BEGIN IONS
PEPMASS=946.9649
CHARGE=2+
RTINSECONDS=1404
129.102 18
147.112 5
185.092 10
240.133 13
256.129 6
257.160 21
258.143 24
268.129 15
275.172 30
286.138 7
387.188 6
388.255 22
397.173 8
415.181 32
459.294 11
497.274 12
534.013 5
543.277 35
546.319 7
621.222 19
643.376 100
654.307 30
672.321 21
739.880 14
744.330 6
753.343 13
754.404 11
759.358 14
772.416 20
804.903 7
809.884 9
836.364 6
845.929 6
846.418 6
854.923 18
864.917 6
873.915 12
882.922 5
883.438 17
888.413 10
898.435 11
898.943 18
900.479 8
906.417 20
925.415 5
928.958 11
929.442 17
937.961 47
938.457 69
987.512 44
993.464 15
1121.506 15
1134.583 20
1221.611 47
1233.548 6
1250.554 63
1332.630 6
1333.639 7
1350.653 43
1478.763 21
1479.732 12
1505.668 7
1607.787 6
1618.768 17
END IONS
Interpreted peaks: 643.376: y6, 938.457: parent-17^2+, 1250.554: b11, 1221.611: y11, 937.961: parent-18^2+, 987.512: y9, 1350.653: y12, 543.277: b5, 415.181: b4, 275.172: y2, 654.307: b6-18, 258.143: a3, 388.255: y3, 257.160: y2-18, 672.321: b6, 1478.763: y13, 1134.583: y10, 906.417: b8, 772.416: y7, 854.923: y15^2+, 129.102: y1-18, 898.943: y16^2+ 13C, 883.438: y8-17, 1618.768: b15, 993.464: b9, 1121.506: b10, 268.129: b3-18, 759.358: b7, 739.880: y13^2+, 753.343: b14^2+, 873.915: b16^2+, 497.274: internal-PSALQ, 898.435: y16^2+, 754.404: y7-18, 459.294: y4, 185.092: b2, 888.413: b8-18, 809.884: b15^2+, 397.173: b4-18, 900.479: y8, 1333.639: y12-17, 286.138: b3, 1505.668: b14, 546.319: y5, 256.129: internal-PSA, 387.188: a4, 1607.787: y14, 846.418: y15-17^2+, 1332.630: y12-18, 864.917: b16-18^2+, 1233.548: b11-17, 744.330: b14-18^2+, 845.929: y15-18^2+, 147.112: y1
Best candidate: PSTEKESFSQEPSALQK
Confidence in the match: high, 99%
Not ruled out: n/a
Molecular formula: C81H129N21O31 | Mass error: -0.6 ppm | Bond coverage: 16 of 16 | Neutral mass: 1891.915 Da

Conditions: Recorded for this sample: run type: standard. Note that fragmentation was by HCD. The peptides are synthetic standards.